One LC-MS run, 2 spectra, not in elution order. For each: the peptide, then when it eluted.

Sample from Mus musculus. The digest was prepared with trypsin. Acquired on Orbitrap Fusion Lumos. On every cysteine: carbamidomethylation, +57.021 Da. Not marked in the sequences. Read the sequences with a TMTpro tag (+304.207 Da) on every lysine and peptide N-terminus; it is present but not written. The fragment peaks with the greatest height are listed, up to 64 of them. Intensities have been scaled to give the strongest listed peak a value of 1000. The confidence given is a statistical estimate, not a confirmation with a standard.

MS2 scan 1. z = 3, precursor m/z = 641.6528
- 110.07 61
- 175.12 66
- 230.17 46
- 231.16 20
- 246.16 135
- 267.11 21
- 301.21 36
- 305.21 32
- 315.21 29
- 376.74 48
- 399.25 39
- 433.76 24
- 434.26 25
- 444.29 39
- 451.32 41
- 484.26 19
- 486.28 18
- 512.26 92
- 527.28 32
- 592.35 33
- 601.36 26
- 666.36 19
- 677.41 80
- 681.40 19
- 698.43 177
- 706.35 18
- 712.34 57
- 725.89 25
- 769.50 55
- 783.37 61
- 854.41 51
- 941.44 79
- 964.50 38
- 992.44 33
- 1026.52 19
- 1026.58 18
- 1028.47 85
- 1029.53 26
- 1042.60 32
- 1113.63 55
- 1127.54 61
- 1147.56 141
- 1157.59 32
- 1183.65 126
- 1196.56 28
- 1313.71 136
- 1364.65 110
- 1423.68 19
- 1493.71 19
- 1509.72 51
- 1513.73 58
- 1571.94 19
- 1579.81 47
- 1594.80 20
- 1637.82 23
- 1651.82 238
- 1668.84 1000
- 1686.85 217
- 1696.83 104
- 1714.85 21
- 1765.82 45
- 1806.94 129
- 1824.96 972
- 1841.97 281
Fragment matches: 698.43 b4-H3PO4, 1313.71 b11-H3PO4, 246.16 y2, 1364.65 y14-H3PO4, 512.26 y4, 1028.47 y10, 941.44 y9, 175.12 y1, 110.07 imm. H, 1127.54 y11, 783.37 y7, 712.34 y6, 1113.63 b9-H3PO4, 854.41 y8, 1579.81 b13-H3PO4, 399.25 b5-H3PO4²⁺, 964.50 b6-H2O, 305.21 whole tag, 1042.60 b8-H3PO4, 315.21 b3²⁺, 1196.56 y12-H3PO4, 725.89 b12-H3PO4²⁺, 231.16 b1²⁺, 486.28 b7-H3PO4²⁺, 706.35 b11²⁺
What it could be:
* RPAS(ph)VSSAAAEHEAR (prob. 99%)
Retention time: 34.9 min

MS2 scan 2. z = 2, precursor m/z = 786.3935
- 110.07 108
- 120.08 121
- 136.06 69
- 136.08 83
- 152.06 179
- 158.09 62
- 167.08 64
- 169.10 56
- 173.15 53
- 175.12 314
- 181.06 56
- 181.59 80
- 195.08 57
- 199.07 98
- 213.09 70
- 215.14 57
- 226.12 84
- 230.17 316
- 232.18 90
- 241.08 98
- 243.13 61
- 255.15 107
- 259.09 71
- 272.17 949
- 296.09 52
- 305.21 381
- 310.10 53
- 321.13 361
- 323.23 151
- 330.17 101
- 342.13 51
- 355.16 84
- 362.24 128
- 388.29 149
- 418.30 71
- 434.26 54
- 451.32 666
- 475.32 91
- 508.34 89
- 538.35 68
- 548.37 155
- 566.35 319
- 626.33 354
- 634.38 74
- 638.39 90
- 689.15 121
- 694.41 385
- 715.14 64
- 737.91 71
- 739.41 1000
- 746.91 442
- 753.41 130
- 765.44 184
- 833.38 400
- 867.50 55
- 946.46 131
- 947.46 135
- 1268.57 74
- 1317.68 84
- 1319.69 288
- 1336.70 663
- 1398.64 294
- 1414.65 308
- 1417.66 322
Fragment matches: 739.41 y6, 272.17 y2, 833.38 b4, 305.21 whole tag, 626.33 y5, 175.12 y1, 947.46 b5+i, 946.46 b5, 362.24 b1, 255.15 y2-NH3, 475.32 b2, 355.16 internal PQE, 136.08 imm. Y, 158.09 y1-NH3
What it could be:
* GLY(ph)DLPQEPR (prob. 99%)
Retention time: 76.5 min